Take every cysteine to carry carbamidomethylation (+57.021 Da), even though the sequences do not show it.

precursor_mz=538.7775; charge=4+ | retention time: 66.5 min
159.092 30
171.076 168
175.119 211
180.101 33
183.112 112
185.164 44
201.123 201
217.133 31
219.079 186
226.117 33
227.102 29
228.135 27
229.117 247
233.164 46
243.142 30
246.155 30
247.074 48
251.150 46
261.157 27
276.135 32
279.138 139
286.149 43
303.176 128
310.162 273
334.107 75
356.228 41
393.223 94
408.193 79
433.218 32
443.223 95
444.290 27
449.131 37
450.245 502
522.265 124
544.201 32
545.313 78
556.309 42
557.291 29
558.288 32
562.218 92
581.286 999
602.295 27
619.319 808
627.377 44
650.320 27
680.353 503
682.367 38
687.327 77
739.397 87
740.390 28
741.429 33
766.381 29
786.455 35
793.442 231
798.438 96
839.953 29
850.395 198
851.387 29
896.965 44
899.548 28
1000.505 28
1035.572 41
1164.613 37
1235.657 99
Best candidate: NLDMSDLKAEK[+114.0429]LVMFQR (99%)
Modifications: a diglycine remnant of ubiquitin on K11; Bonds covered: 12 of 16; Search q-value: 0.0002; Source protein: Stearoyl-CoA desaturase 4 (Scd4, Q6T707); Position in protein: 193-209; Species: Mus musculus; Residues whose order the peaks leave open: N1-L2, D3-M4, S5-L7
Peak annotations:
  581.286 y4
  680.353 y5
  450.245 y3
  229.117 int LD
  793.442 y6
  175.119 y1
  201.123 int LD-28
  219.079 int MS
  303.176 y2
  1235.657 y9
  443.223 int AEK[+114.0429]
  334.107 int DMS
  247.074 int DM
  896.965 y14-17^2+
  286.149 y2-17
  556.309 int AEK[+114.0429]L
  356.228 int K[+114.0429]L
  1035.572 y7
  682.367 y10^2+
  1164.613 y8
  449.131 int DMSD
  544.201 b5-17
  276.135 int FQ
  433.218 y3-17
  839.953 y13^2+
  228.135 b2

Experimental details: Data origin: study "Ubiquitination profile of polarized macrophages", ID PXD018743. Derived from Mus musculus. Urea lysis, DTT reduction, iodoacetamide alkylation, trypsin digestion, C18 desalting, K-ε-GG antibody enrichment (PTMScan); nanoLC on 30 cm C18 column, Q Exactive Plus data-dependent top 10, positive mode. Conditions of this sample: material: macrophages; treatment: interleukin-4; extract: K-ε-GG ubiquitin remnant peptide enrichment. The digest was prepared with trypsin. The technique used to fragment the peptides was HCD.